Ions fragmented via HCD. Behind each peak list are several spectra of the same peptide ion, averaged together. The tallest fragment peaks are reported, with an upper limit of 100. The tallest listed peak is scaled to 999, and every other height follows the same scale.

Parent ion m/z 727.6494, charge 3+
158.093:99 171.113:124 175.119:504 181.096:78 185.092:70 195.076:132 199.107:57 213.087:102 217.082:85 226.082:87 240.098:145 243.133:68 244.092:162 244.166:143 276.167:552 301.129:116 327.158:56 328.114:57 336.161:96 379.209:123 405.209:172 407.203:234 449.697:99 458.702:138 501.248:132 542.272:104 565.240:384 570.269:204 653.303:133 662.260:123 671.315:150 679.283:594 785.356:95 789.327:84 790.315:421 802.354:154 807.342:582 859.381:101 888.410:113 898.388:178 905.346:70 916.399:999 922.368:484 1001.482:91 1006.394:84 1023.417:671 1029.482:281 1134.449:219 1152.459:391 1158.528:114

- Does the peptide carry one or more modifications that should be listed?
  Yes, report carbamidomethylation on C16.

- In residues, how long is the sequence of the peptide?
  It has 19 residues.

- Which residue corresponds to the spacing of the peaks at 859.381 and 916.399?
  The two peaks differ by 57.018; this matches glycine (G), residue mass 57.021.

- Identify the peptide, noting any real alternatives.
  PTAHYTMGGIETDQNC[+57.0215]ETR (firm, 99%)

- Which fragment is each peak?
  175.119 y1, 276.167 y2, 405.209 y3, 565.240 y4, 679.283 y5, 807.342 y6, 922.368 y7, 1023.417 y8, 1152.459 y9, 199.107 b2, 407.203 b4, 570.269 b5, 671.315 b6, 336.161 b6 2+, 802.354 b7, 859.381 b8, 916.399 b9, 458.702 b9 2+, 1029.482 b10, 1158.528 b11, 158.093 y1-NH3, 662.260 y5-NH3, 789.327 y6-H2O, 790.315 y6-NH3, 905.346 y7-NH3, 1006.394 y8-NH3, 1134.449 y9-H2O, 181.096 b2-H2O, 653.303 b6-H2O, 327.158 b6-H2O 2+, 898.388 b9-H2O, 449.697 b9-H2O 2+, 171.113 a2, 379.209 a4, 542.272 a5, 888.410 a9, 1001.482 a10, 217.082 internal TD, 243.133 internal IE, 244.092 internal DQ, 301.129 internal HY

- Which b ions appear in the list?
  b2, b4, b5, b6, b7, b8, b9, b10 and b11.